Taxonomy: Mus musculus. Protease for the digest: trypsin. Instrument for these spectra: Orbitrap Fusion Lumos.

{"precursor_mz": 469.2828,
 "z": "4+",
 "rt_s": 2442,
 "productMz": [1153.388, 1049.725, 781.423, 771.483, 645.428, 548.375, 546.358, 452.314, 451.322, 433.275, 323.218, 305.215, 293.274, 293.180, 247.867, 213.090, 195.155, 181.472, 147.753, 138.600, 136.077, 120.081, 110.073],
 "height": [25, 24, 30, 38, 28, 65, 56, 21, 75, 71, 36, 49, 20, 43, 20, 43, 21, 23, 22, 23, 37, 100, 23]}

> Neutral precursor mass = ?
Evaluating 4 × (m/z − 1.00728) gives 1873.102 Da.

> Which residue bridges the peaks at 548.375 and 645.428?
The distance between the peaks is 97.053, which fits the residue mass of proline (P), 97.053.

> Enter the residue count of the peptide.
11 residues.

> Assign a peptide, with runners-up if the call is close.
[TMTpro]-QIPQPDVFPPK[TMTpro], probability 99%

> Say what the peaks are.
451.32 y1; 548.38 y2; 645.43 y3; 323.22 y3++; 433.28 b1; 546.36 b2; 213.09 int PD; 120.08 imm F; 305.22 tag ion

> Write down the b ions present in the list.
b1 and b2.